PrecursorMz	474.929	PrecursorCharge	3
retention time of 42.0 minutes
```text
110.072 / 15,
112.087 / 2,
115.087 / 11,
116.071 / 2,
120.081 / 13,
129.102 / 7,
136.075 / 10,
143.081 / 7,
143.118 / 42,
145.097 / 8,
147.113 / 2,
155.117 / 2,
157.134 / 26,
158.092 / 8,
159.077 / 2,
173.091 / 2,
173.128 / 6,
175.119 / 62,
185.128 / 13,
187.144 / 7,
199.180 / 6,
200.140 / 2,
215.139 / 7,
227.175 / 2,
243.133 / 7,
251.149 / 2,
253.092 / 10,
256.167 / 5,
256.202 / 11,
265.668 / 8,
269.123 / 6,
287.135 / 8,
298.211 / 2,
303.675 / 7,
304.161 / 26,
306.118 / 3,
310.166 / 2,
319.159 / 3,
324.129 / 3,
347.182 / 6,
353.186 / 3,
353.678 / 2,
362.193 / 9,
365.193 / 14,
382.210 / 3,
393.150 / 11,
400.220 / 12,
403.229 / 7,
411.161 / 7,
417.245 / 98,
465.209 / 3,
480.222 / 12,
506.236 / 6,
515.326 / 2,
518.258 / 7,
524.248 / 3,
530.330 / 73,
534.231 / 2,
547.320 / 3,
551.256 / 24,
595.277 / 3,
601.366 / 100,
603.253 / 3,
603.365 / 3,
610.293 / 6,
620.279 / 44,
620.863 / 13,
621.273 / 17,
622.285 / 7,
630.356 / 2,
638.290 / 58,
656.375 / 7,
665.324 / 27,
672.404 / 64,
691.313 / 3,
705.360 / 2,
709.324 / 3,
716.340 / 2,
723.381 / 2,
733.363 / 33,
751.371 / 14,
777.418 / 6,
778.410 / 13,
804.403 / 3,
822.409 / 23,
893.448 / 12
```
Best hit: NLHDASIAAILER (99%)
Mods: none
Elemental formula: C61H103N19O20
Calculated mass: 1421.7627 Da
Measured neutral mass: 1421.765 Da
Residues the ladder does not order: N1-H3
Fragment annotation: {"175.119": "y1 +R", "304.161": "y2 +E", "417.245": "y3 +L", "530.330": "y4 +I", "265.668": "y4^2", "601.366": "y5 +A", "672.404": "y6 +A", "365.193": "b3 +NLH", "480.222": "b4 +D", "551.256": "b5 +A", "638.290": "b6 +S", "751.371": "b7 +I", "822.409": "b8 +A", "893.448": "b9 +A", "158.092": "y1-NH3", "287.135": "y2-NH3", "400.220": "y3-NH3", "347.182": "b3-H2O", "534.231": "b5-NH3", "620.279": "b6-H2O", "733.363": "b7-H2O", "804.403": "b8-H2O", "200.140": "a2", "610.293": "a6", "723.381": "a7", "115.087": "internal AA-CO", "143.081": "internal AA", "157.134": "internal IA-CO", "159.077": "internal AS", "185.128": "internal IA", "199.180": "internal IL-CO", "215.139": "internal LE-CO", "227.175": "internal IL", "243.133": "internal LE", "251.149": "internal LH", "253.092": "internal HD", "256.167": "internal IAA", "298.211": "internal AIL", "324.129": "internal HDA", "411.161": "internal HDAS", "110.072": "immonium H", "112.087": "immonium R-NH3"}

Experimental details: The specimen is from Burkholderia sp. H5.7(2011). Two Burkholderia strains isolated from uranium-contaminated soil were grown in microcosms with or without uranyl nitrate to study how they cope with uranium stress. Cell proteomes from treated and untreated cultures at day 1, the time of maximum uranium depletion, were compared by label-free shotgun proteomics alongside genome sequencing. Cleavage enzyme: trypsin. Instrument of acquisition: Q Exactive.